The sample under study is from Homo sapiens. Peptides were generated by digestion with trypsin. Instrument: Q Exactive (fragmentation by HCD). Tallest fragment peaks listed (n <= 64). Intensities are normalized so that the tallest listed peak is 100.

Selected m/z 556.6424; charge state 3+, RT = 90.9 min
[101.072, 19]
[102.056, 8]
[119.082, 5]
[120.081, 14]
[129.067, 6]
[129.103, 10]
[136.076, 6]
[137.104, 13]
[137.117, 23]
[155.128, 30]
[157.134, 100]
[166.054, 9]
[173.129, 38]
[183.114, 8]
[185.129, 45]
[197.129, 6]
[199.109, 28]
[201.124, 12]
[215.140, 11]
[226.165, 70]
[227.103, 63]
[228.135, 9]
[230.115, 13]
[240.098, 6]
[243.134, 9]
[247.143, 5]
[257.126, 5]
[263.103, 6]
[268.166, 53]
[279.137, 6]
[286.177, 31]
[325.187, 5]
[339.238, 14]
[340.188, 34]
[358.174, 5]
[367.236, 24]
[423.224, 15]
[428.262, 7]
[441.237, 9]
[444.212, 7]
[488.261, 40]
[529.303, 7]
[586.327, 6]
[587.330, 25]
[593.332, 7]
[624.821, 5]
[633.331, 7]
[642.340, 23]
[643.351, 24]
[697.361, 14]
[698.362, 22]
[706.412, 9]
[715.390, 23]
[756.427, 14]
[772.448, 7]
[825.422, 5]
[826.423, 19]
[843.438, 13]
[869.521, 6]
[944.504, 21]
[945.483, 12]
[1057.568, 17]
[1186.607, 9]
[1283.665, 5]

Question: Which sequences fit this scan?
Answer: {"ALTVPELTQQVFDAK[+8.0142]": "firm"}

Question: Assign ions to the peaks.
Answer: 155.128: y1; 226.165: y2; 488.261: y4; 587.330: y5; 715.390: y6; 843.438: y7; 944.504: y8; 1057.568: y9; 1186.607: y10; 1283.665: y11; 642.340: y11^2; 185.129: b2; 286.177: b3; 137.117: y1-H2O; 698.362: y6-NH3; 826.423: y7-NH3; 633.331: y11-H2O^2; 268.166: b3-H2O; 367.236: b4-H2O; 593.332: b6-H2O; 706.412: b7-H2O; 157.134: a2; 173.129: internal-TV-CO; 183.114: internal-TV-H2O; 197.129: internal-VP; 199.109: internal-PE-CO; 201.124: internal-TV; 215.140: internal-LT; 227.103: internal-PE; 228.135: internal-QV; 230.115: internal-TQ; 243.134: internal-EL; 247.143: internal-VF; 257.126: internal-QQ; 263.103: internal-FD; 340.188: internal-PEL; 358.174: internal-TQQ; 441.237: internal-PELT; 101.072: immonium Q; 102.056: immonium E; 120.081: immonium F

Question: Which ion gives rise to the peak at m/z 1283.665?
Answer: You are looking at y11 at m/z 1283.665, which corresponds to the last 11 residues (PELTQQVFDAK), charge 1+.

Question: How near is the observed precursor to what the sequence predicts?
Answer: By calculation the m/z is 556.6413, which means an error of +1.9 ppm.